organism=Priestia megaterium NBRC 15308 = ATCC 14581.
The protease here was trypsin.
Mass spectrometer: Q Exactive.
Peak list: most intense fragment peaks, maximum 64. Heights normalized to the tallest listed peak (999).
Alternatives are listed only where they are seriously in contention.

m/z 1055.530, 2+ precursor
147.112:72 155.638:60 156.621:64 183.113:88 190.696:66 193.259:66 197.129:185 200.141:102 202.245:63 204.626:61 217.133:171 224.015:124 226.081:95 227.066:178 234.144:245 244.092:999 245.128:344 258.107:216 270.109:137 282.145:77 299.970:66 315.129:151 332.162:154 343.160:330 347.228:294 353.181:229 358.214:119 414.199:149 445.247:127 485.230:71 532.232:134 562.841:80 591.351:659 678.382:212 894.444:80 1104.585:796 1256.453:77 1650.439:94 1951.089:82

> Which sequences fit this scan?
1. DQVAAAACYLPLSESPFISK, 99%

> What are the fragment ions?
244.092: b2
1104.585: y10
591.351: y5
245.128: internal PF
343.160: b3
347.228: y3
234.144: y2
678.382: y6
227.066: b2-NH3
217.133: internal PF-CO
332.162: internal SPF
414.199: b4
358.214: internal PFI
226.081: b2-H2O
894.444: y8
147.112: y1
485.230: b5

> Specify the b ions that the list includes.
b2, b3, b4 and b5.